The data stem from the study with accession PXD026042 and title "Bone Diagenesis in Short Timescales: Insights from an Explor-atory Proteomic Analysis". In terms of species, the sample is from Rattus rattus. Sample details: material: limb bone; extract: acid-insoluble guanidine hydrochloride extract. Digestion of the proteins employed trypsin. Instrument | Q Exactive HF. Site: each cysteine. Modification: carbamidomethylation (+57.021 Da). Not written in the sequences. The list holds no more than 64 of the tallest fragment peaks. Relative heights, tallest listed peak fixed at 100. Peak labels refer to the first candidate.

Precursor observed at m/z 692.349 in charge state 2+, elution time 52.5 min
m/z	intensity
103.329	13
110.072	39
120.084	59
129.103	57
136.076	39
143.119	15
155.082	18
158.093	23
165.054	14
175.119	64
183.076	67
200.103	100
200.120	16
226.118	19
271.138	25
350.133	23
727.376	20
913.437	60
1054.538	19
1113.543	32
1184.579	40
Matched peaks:
* 175.119 = y1
* 727.376 = y5
* 913.437 = y7
* 1113.543 = y9
* 1184.579 = y10
* 200.103 = b2
* 271.138 = b3
* 158.093 = y1-NH3
* 183.076 = b2-NH3
* 350.133 = int(GEY)
* 120.084 = imm. F
* 136.076 = imm. Y
Likeliest peptide: AQASLGEYLFER (90%)
Modifications: none
Theoretical neutral mass: 1382.6830 Da
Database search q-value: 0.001
Observed mass: 1382.683 Da
Peptide ends: one end was not made by the enzyme
Order not shown by the fragments: A1-Q2, S4-L5, G6-E7, Y8-E11